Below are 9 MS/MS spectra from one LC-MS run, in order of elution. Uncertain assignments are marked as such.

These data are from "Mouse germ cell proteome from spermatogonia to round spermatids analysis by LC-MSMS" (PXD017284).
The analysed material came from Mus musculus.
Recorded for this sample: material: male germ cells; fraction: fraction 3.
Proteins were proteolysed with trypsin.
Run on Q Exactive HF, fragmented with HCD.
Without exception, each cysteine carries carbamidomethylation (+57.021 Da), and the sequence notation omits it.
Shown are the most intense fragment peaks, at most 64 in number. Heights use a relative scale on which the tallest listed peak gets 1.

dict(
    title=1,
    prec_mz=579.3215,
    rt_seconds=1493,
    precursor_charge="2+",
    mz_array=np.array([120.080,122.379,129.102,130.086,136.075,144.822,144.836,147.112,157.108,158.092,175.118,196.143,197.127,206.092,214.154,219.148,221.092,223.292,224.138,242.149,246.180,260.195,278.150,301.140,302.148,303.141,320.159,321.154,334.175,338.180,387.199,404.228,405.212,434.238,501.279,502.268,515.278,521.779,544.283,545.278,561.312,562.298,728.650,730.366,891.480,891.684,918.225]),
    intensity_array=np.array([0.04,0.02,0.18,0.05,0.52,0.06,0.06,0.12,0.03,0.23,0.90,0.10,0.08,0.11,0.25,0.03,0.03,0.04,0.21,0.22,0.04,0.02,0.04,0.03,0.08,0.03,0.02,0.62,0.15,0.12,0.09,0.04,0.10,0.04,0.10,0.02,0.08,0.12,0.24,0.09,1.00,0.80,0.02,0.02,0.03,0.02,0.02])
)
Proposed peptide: no reliable match

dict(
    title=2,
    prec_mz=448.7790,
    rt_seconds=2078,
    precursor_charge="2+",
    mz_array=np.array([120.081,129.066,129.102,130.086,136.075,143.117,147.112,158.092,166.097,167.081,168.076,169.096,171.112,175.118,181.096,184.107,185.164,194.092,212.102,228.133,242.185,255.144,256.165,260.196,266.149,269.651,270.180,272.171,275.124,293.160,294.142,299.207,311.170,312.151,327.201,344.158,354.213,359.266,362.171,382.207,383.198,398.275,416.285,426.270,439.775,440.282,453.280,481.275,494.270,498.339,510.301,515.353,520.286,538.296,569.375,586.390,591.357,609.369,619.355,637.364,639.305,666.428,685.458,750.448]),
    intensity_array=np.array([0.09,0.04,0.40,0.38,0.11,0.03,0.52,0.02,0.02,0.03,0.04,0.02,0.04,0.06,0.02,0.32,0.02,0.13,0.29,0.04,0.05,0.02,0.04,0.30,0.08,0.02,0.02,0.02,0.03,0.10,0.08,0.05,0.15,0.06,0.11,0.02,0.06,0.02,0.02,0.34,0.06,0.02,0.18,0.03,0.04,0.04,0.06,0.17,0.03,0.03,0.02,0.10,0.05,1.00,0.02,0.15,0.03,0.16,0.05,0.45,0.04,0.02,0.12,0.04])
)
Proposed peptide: no reliable match

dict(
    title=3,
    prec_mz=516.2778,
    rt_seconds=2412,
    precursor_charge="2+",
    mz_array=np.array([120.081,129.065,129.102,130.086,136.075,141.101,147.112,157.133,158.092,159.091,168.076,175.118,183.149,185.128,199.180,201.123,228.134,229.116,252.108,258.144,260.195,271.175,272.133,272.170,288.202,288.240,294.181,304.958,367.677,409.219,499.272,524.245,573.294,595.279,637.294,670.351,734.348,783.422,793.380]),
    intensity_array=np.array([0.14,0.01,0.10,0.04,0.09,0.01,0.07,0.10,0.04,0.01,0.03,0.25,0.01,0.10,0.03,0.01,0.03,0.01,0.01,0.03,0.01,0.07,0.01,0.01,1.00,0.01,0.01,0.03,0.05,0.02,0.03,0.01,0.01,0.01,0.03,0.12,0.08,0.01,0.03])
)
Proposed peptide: not identified

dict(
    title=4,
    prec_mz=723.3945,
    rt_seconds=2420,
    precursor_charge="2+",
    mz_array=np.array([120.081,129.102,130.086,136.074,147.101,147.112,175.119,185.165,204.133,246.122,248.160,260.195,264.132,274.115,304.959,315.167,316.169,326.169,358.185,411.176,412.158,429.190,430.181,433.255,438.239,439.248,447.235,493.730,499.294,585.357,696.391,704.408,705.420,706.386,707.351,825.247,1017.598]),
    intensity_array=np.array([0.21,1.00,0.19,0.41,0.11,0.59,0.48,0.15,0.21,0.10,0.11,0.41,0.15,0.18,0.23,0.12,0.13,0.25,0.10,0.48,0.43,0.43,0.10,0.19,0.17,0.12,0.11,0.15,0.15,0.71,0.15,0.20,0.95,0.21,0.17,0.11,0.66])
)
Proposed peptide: QYHPVVHPLDLK
Confidence: probable
Calculated mass: 1444.7827 Da | Residues the ladder does not order: Q1-H3, P4-H7, P8-D10
Matched peaks: 129.10 -> y1-H2O; 130.09 -> y1-NH3; 136.07 -> immonium Y; 147.11 -> y1; 260.20 -> y2; 264.13 -> a2; 274.12 -> b2-H2O; 326.17 -> int PLD; 411.18 -> b3-H2O; 412.16 -> b3-NH3; 429.19 -> b3; 433.26 -> int HPVV; 585.36 -> y5; 704.41 -> y6-H2O; 707.35 -> b6-NH3; 1017.60 -> y9

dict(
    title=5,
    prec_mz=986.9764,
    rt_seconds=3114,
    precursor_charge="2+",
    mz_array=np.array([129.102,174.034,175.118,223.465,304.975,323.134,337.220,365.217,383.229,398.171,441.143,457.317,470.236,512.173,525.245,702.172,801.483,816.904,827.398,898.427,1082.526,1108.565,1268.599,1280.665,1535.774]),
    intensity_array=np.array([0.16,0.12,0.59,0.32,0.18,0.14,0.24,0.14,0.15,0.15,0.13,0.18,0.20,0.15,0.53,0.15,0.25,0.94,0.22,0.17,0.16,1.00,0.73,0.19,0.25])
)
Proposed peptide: [Gln->pyro-Glu]-QQTPPGLCPLAGNSVHADK
Confidence: probable
Calculated mass: 1971.9473 Da | Residues the ladder does not order: Q1-T3, P5-L7, P9-L10, G12-V15, H16-K19
Matched peaks: 129.10 -> y1-H2O; 323.13 -> b3-H2O; 365.22 -> int PPGL; 470.24 -> y4; 525.25 -> int PPGLC; 816.90 -> y16 2+; 827.40 -> y8; 898.43 -> y9; 1108.57 -> y11; 1268.60 -> y12; 1535.77 -> y15

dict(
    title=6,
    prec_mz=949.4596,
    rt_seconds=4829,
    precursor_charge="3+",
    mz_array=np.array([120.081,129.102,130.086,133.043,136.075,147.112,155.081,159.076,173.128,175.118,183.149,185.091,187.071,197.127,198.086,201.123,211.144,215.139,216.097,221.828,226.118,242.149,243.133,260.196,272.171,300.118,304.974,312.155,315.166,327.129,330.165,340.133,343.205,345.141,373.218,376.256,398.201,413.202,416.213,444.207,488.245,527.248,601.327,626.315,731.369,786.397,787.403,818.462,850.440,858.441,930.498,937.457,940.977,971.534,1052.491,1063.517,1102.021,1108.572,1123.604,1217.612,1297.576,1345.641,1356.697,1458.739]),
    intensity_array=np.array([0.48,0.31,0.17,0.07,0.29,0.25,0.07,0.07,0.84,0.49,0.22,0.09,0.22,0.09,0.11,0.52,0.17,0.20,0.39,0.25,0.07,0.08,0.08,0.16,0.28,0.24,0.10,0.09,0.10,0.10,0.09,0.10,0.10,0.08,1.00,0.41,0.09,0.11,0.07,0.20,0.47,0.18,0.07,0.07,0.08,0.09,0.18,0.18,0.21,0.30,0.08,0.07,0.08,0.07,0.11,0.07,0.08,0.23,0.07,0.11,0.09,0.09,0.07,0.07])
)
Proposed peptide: no confident match

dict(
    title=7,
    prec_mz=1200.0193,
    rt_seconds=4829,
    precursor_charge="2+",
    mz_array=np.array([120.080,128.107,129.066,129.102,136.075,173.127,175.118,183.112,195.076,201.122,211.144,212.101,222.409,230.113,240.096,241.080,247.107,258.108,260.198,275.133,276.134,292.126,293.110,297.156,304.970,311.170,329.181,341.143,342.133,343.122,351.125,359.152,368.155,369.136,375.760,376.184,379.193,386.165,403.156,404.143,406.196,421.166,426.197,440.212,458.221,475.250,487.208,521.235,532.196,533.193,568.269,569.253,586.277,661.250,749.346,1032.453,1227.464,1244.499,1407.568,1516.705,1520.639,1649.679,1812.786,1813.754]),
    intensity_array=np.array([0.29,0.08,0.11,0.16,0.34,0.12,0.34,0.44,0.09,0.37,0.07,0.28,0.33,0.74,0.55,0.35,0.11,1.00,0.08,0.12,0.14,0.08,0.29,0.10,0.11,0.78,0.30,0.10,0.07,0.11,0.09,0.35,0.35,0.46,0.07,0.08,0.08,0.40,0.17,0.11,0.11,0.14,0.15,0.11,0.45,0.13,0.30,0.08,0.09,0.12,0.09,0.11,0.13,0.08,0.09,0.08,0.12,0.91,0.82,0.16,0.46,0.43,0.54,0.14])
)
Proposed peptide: no peptide assigned

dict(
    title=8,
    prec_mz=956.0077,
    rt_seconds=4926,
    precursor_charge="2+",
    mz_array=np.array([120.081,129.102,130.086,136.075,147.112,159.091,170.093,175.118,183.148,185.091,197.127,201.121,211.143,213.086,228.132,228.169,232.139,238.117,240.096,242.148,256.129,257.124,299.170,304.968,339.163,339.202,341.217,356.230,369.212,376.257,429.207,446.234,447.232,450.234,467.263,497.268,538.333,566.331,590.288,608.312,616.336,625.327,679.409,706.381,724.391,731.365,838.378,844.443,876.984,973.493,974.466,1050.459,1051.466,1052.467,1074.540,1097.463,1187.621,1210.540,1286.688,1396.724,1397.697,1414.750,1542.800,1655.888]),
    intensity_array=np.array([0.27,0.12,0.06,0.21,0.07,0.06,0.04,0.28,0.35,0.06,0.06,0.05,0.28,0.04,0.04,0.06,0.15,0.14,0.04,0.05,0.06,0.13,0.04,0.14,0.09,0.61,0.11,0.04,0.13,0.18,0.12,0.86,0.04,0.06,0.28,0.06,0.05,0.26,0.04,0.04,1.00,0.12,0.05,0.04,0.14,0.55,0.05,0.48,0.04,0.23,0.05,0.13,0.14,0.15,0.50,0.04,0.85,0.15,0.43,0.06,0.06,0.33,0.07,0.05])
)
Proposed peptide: none found

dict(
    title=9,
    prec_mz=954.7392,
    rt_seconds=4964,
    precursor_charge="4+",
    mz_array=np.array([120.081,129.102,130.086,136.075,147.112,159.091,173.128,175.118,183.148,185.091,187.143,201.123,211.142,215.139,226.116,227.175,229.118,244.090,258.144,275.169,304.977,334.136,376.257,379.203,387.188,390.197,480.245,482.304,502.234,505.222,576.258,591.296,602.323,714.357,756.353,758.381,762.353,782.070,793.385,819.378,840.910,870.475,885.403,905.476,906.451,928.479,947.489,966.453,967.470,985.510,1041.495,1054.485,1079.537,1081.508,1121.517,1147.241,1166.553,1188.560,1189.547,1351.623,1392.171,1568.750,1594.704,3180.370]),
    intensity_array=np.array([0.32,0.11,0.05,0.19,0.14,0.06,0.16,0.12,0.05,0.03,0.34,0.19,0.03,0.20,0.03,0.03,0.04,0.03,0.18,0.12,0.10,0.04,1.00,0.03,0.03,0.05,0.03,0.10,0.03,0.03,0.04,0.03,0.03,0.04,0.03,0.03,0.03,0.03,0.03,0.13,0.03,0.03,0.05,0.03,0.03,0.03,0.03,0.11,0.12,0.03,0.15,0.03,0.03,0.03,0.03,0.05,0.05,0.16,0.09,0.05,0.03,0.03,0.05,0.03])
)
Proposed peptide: not identified